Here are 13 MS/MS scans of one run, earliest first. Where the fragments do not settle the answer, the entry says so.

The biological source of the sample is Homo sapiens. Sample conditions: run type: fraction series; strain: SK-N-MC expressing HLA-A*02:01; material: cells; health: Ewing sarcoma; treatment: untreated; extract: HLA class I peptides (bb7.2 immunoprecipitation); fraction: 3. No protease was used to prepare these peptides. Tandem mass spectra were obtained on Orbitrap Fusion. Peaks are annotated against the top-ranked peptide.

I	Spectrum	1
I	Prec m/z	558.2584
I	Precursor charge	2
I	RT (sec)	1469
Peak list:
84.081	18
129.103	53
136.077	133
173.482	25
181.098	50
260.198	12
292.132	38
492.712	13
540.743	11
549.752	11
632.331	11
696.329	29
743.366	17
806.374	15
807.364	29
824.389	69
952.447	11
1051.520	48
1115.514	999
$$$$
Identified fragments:
260.198  y2
696.329  y6
824.389  y7
952.447  y8
292.132  b2
492.712  b8++
632.331  y6-CH4SO
806.374  y7-H2O
807.364  y7-NH3
549.752  prec-NH3++
1115.514  prec
84.081  K-NH3 immonium
136.077  Y immonium
Top hit: YQQSM[+15.9949]DSKL 98%
Modified residues: oxidation on M5
Matched intensity: 87%
Species: Homo sapiens

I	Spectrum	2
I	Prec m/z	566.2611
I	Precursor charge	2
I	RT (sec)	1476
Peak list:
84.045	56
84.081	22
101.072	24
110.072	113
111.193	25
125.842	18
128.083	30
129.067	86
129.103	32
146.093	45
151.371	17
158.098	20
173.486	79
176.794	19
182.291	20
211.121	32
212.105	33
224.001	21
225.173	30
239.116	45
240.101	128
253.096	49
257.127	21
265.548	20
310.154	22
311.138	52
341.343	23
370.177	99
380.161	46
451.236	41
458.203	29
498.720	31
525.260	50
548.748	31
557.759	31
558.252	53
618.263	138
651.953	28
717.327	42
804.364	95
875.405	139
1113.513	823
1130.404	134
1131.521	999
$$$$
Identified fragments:
370.177  y3
618.263  y5
717.327  y6
804.364  y7
875.405  y8
257.127  b2
239.116  b2-H2O
240.101  b2-NH3
310.154  b3-H2O
311.138  b3-NH3
498.720  b9-H2O++
101.072  a1
557.759  prec-NH3++
1131.521  prec
84.045  Q-NH3 immonium
110.072  H immonium
Top hit: QQASVTM[+15.9949]HDV 98%
Modified residues: oxidation on M7
Matched intensity: 52%

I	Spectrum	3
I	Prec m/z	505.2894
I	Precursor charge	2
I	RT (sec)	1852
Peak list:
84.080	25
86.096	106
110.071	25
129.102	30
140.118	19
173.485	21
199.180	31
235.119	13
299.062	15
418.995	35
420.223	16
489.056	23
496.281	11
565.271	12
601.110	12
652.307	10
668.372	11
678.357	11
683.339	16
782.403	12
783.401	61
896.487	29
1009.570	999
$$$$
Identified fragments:
668.372  y6
783.401  y7
896.487  y8
199.180  a2
496.281  prec-H2O++
1009.570  prec
84.080  K-NH3 immonium
86.096  L/I immonium
110.071  H immonium
Top hit: ILDSPHKSL 80%; or anything else 20%

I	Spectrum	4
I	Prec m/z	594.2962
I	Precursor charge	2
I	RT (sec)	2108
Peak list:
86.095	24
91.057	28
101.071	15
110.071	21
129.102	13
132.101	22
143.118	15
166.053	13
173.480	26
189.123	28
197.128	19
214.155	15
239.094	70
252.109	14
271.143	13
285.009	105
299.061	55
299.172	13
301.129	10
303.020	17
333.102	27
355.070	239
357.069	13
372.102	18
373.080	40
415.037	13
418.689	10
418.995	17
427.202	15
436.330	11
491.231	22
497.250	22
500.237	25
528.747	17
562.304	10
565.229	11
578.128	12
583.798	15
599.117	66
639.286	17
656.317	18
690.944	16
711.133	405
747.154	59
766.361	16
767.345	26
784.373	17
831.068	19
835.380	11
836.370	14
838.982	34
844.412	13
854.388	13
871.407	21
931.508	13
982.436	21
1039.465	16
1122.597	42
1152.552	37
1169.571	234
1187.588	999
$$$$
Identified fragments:
132.101  y1
189.123  y2
656.317  b5
784.373  b6
871.407  b7
500.237  b8++
528.747  b9++
299.172  y3-H2O
639.286  b5-NH3
766.361  b6-H2O
767.345  b6-NH3
854.388  b7-NH3
427.202  b7-H2O++
982.436  b8-NH3
491.231  b8-H2O++
1039.465  b9-NH3
101.071  a1
214.155  a2
1187.588  prec
86.095  L/I immonium
110.071  H immonium
Top hit: QLYHNQSQGL 90%
Modified residues: none
Matched intensity: 43%
Species: Homo sapiens

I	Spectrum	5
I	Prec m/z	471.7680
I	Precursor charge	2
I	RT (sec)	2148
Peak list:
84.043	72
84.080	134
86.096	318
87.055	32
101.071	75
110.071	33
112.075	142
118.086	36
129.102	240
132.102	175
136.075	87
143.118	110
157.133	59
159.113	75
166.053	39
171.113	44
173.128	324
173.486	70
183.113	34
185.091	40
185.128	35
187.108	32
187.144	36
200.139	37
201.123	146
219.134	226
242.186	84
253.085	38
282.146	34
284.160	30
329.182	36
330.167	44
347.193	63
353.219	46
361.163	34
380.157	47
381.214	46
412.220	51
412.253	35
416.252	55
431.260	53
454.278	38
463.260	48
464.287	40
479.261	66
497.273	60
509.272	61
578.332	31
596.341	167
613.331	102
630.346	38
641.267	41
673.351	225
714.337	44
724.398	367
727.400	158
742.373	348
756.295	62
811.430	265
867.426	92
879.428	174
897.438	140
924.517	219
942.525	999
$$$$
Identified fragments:
132.102  y1
219.134  y2
347.193  y3
630.346  y6
727.400  y7
497.273  b5
596.341  b6
724.398  b7
811.430  b8
201.123  y2-H2O
329.182  y3-H2O
330.167  y3-NH3
479.261  b5-H2O
578.332  b6-H2O
942.525  prec
282.146  internal-SPP
284.160  internal-PSV
381.214  internal-PPSV
412.220  internal-PSVQ
509.272  internal-PPSVQ
84.043  Q-NH3 immonium
84.080  K-NH3 immonium
86.096  L/I immonium
101.071  Q immonium
Top hit: KSPPSVQSL 98%
Modified residues: none
Matched intensity: 51%
Species: Homo sapiens

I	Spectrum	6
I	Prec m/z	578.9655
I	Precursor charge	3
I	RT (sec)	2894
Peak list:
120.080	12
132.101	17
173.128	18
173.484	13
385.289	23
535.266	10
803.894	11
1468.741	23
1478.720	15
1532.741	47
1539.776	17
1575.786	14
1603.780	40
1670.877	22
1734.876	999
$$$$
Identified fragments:
132.101  y1
1478.720  y13
803.894  y14++
1532.741  b13
1603.780  b14
120.080  b2-H2O++
1468.741  b13-CH4SO
1539.776  b14-CH4SO
1575.786  a14
1734.876  prec
Top hit: KQFAFVHM[+15.9949]RENAGAL 85%; or anything else 15%
Modified residues: oxidation on M8
Matched intensity: 93%
Species: Homo sapiens

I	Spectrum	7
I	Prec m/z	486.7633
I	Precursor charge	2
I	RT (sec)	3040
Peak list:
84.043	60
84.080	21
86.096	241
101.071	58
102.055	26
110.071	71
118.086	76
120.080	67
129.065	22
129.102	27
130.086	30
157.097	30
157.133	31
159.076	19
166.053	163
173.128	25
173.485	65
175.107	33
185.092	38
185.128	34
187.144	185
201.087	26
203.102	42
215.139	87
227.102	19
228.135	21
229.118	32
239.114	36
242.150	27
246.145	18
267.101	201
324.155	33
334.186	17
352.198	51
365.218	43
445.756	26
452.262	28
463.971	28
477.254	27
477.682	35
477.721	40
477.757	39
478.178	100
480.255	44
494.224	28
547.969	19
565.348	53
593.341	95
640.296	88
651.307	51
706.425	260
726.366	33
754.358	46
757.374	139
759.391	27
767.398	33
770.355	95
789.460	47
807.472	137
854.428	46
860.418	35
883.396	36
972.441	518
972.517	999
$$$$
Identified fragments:
166.053  y1
267.101  y2
129.065  b2
242.150  b3
480.255  b5
593.341  b6
706.425  b7
807.472  b8
102.055  y1-CH4SO
203.102  y2-CH4SO
789.460  b8-H2O
101.071  a2
452.262  a5
565.348  a6
477.757  prec-H2O++
972.517  prec
334.186  internal-LTH-H2O
352.198  internal-LTH
86.096  L/I immonium
110.071  H immonium
Top hit: AGLTHIITM[+15.9949] 45%; or AGLTHLITM[+15.9949] 45%

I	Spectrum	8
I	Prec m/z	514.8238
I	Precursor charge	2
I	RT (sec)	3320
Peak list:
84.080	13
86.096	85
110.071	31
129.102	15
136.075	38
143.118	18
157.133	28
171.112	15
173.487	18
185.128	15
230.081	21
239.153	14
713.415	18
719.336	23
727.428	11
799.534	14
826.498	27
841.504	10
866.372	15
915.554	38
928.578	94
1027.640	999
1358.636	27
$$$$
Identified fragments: nothing assigned
Top hit: no reliable match

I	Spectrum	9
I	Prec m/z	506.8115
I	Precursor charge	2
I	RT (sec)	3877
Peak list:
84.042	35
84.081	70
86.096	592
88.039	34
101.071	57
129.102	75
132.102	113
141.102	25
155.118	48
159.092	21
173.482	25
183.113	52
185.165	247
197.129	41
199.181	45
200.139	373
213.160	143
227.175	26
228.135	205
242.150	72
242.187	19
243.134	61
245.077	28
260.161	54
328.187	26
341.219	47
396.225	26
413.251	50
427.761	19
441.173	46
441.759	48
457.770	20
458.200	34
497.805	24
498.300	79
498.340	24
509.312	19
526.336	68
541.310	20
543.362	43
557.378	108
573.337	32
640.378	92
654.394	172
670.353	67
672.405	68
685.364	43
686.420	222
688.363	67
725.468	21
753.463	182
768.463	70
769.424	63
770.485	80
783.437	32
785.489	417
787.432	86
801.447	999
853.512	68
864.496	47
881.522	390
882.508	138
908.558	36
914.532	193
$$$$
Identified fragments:
132.102  y1
260.161  y2
672.405  y6
785.489  y7
228.135  b2
341.219  b3
526.336  b5
640.378  b6
753.463  b7
881.522  b8
242.150  y2-H2O
243.134  y2-NH3
768.463  y7-NH3
509.312  b5-NH3
864.496  b8-NH3
200.139  a2
498.340  a5
725.468  a7
497.805  prec-H2O++
498.300  prec-NH3++
199.181  internal-IL-CO
227.175  internal-IL
242.187  internal-LK
413.251  internal-LKGN
84.081  K-NH3 immonium
86.096  L/I immonium
101.071  Q immonium
Top hit: NILKGNIQL 95%
Modified residues: none
Matched intensity: 49%
Species: Homo sapiens

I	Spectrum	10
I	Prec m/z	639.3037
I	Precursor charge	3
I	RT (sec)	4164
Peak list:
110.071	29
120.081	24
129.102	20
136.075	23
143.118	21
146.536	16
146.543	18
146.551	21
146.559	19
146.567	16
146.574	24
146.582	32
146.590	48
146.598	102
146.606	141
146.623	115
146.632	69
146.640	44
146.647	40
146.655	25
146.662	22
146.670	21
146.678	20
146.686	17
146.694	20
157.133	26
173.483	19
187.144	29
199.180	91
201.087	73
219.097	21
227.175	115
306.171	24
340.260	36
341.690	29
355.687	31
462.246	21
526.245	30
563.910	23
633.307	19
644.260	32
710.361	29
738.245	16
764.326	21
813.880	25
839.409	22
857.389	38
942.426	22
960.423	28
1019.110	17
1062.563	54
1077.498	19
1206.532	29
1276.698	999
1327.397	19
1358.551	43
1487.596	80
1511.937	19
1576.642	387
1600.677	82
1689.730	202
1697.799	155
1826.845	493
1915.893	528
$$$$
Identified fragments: nothing assigned
Top hit: none found

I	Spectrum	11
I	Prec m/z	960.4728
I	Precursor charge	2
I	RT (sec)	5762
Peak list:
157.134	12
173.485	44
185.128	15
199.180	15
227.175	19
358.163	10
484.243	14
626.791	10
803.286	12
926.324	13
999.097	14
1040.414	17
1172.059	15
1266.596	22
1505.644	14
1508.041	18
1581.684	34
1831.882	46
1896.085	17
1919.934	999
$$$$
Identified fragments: nothing assigned
Top hit: unknown

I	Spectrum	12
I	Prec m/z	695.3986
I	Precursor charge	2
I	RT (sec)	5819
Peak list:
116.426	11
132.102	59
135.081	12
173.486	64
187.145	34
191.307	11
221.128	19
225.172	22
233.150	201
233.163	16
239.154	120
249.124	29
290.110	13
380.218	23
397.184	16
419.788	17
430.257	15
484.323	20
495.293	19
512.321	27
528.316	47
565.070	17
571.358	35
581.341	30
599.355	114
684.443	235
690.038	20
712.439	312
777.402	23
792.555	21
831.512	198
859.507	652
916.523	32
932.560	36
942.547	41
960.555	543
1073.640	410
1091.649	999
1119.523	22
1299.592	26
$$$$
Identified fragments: nothing assigned
Top hit: no confident match

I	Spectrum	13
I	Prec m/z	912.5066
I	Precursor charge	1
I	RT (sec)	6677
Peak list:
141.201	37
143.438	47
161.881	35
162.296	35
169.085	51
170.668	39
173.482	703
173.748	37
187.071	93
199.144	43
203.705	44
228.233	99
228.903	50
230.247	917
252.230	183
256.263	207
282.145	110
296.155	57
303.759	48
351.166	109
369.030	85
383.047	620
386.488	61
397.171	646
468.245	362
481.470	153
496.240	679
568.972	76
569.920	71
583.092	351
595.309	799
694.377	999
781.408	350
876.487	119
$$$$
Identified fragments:
282.145  b3
397.171  b4
496.240  b5
595.309  b6
781.408  b8
468.245  a5
Top hit: [-17.0265]-QIGDVVSVI 85%; or [-17.0265]-QIGDVVVSI 5%
Modified residues: cyclisation to pyroglutamate on the N-terminus
Matched intensity: 35%
Species: Homo sapiens